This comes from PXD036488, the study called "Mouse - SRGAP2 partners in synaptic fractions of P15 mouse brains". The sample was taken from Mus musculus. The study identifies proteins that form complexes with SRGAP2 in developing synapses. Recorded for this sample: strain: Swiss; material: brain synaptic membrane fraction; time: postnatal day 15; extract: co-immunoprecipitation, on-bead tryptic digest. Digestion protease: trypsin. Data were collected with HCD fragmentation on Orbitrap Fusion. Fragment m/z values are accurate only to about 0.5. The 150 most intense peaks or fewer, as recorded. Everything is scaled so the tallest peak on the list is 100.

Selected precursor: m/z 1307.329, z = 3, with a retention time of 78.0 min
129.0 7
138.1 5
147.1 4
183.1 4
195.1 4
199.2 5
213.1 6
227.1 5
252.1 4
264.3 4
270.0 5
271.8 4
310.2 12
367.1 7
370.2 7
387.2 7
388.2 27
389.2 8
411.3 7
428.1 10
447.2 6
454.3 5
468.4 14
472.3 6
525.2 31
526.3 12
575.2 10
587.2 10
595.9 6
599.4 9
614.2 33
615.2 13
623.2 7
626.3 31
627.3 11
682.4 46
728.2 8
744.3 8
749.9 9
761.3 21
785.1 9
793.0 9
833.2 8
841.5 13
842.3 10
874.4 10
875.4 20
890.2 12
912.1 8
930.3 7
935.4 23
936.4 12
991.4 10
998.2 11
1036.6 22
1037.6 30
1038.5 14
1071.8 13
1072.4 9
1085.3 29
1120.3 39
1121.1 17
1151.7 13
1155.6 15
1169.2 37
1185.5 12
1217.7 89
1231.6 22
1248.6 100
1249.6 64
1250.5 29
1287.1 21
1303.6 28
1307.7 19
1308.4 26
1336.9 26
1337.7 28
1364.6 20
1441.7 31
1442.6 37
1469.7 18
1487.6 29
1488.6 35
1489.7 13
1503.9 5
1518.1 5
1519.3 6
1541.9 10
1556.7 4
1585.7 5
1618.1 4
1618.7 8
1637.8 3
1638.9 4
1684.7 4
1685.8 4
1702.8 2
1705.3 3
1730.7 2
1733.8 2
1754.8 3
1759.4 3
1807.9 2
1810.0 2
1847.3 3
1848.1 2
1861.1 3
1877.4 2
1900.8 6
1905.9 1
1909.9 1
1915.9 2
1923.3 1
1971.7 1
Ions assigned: 147.1 -> y1+ +K, 428.1 -> y4+ +PAL, 525.2 -> y5+ +P, 626.3 -> y6+ +T, 935.4 -> y9+ +PPD, 468.4 -> y9++, 1036.6 -> y10+ +T, 1248.6 -> y12+ +PD, 1618.7 -> y16+, 875.4 -> y17++ +M, 1071.8 -> y21++, 1120.3 -> y22++ +P, 1303.6 -> b12+, 1487.6 -> b14+ +PS, 744.3 -> b14++, 793.0 -> b15++ +P, 841.5 -> b16++ +P, 890.2 -> b17++ +P, 1037.6 -> b20++ +PPT, 1287.1 -> b25++, 1336.9 -> b26++ +V, 1442.6 -> b28++ +PD, 1541.9 -> b30++ +TP, 129.0 -> y1-H2O+, 411.3 -> y4-NH3+, 1231.6 -> y12-NH3+, 1469.7 -> b14-H2O+, 183.1 -> a2+, 1556.7 -> a15+, 1151.7 -> b22++ or y34+++, 526.3 -> y5+ isotope, 627.3 -> y6+ isotope, 936.4 -> y9+ isotope, 1249.6 -> y12+ isotope
Peptide matches:
#1 IPQEPRPSPEGDPSPPPPPTPMSALVPDTPPDTPPALK | 0.99
Calculated monoisotopic mass: 3918.9714 Da | Matched intensity: 45% | Taxon: Mus musculus | Precursor neutral mass: 3918.965 Da | Residues the ladder does not order: I1-D12, P13-S14, P18-T20, S23-L25, P27-D28, P31-D32, P35-L37